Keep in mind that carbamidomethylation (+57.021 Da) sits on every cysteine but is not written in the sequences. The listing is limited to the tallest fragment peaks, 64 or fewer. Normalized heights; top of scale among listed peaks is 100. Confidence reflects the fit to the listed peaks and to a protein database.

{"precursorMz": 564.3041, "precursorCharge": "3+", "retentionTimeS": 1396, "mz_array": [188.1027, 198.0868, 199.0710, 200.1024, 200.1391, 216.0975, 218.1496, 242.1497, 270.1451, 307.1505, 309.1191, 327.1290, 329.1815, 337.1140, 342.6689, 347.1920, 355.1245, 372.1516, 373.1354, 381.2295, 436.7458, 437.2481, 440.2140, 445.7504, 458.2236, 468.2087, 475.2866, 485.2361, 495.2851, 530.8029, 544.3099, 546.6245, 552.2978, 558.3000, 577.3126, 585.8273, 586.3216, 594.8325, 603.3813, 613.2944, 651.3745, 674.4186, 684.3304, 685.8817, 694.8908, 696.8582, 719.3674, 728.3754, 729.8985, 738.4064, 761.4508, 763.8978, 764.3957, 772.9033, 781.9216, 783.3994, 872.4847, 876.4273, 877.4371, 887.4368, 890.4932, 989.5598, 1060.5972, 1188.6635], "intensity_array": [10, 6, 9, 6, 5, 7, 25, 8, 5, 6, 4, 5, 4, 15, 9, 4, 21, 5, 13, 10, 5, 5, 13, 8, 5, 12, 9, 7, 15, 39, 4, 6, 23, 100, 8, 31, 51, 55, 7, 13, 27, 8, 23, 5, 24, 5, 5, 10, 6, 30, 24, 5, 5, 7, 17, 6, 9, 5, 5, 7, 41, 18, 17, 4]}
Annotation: 218.1496 [y(2) +AK], 347.1920 [y(3) +E], 475.2866 [y(4) +K], 603.3813 [y(5) +K], 674.4186 [y(6) +A], 761.4508 [y(7) +S], 381.2295 [y(7)(2+)], 890.4932 [y(8) +E], 445.7504 [y(8)(2+)], 989.5598 [y(9) +V], 495.2851 [y(9)(2+)], 1060.5972 [y(10) +A], 530.8029 [y(10)(2+)], 1188.6635 [y(11) +Q], 594.8325 [y(11)(2+)], 651.3745 [y(12)(2+) +I], 694.8908 [y(13)(2+) +S], 738.4064 [y(14)(2+) +S], 781.9216 [y(15)(2+) +S], 216.0975 [b(2) +QS], 772.9033 [b(15)(2+)], 200.1391 [y(2)-18], 329.1815 [y(3)-18], 872.4847 [y(8)-18], 436.7458 [y(8)-18(2+)], 585.8273 [y(11)-18(2+)], 586.3216 [y(11)-17(2+)], 685.8817 [y(13)-18(2+)], 729.8985 [y(14)-17(2+)], 198.0868 [b(2)-18], 199.0710 [b(2)-17], 372.1516 [b(4)-18], 373.1354 [b(4)-17], 485.2361 [b(5)-18], 613.2944 [b(6)-18], 684.3304 [b(7)-18], 783.3994 [b(8)-18], 728.3754 [b(14)-18(2+)], 763.8978 [b(15)-18(2+)], 188.1027 [a(2)], 558.3000 [precursor-18(3+)], 200.1024 [internal QA], 242.1497 [internal IQ], 764.3957 [b(15)-18(2+) 13C]
Likeliest peptide: QSSSIQAVESAKKEAK (0.99)
Modifications: none; Chemical formula: C70H123N21O27; Theoretical neutral mass: 1689.8897 Da; Error: +0.4 ppm; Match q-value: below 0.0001; Protein: MICOS complex subunit MIC60 (CTHT_0073820, G0SHY5); Position in protein: 206-221; Protein's organism: Chaetomium thermophilum; Precursor neutral mass: 1689.890 Da

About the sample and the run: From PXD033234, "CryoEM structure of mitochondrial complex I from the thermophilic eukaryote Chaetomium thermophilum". Derived from Thermochaetoides thermophila. Protease for the digest: trypsin. The instrument was Orbitrap Fusion Lumos, and the fragmentation method was HCD.